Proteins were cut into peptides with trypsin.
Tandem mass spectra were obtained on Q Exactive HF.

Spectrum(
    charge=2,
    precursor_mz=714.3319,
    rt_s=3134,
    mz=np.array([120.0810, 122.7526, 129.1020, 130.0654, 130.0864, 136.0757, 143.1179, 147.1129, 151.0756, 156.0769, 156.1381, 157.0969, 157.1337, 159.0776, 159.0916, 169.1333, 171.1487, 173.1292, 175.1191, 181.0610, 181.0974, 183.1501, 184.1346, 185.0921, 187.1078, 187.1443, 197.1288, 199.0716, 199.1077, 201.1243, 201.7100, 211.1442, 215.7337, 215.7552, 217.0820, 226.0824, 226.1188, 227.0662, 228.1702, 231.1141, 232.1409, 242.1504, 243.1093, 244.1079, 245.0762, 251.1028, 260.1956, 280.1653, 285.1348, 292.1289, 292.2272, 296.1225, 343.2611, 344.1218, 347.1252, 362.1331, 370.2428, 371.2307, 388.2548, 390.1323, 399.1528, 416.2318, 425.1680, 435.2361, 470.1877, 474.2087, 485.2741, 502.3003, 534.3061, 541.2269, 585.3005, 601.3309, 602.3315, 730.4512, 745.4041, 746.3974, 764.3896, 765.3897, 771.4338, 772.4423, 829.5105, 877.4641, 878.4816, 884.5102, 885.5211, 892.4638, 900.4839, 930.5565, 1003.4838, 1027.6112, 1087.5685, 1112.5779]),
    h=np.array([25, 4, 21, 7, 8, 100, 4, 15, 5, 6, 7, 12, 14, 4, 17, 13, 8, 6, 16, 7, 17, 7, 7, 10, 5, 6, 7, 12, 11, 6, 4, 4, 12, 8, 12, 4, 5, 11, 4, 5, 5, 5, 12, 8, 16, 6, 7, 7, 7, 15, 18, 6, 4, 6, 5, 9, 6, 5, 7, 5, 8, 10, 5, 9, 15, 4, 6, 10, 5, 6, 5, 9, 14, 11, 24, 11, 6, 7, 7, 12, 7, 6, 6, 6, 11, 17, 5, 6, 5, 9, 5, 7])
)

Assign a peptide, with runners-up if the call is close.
{"EDYQFGWNQLK": "99%"}

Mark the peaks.
imm. F: 120.0810
y1-H2O: 129.1020
y1-NH3: 130.0864
imm. Y: 136.0757
y1: 147.1129
imm. W: 159.0916
a2: 217.0820
b2-H2O: 227.0662
b2: 245.0762
y2: 260.1956
y3-H2O: 370.2428
y3-NH3: 371.2307
y3: 388.2548
b3-H2O: 390.1323
y4-NH3: 485.2741
y4: 502.3003
y6: 745.4041
y7: 892.4638
y8-NH3: 1003.4838

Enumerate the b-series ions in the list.
b2.

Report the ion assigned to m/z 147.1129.
The ion at m/z 147.1129 is y1, corresponding to the last residue (K), charge 1+.

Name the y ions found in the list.
y1, y2, y3, y4, y6 and y7.

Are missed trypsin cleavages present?
Missed sites: 0.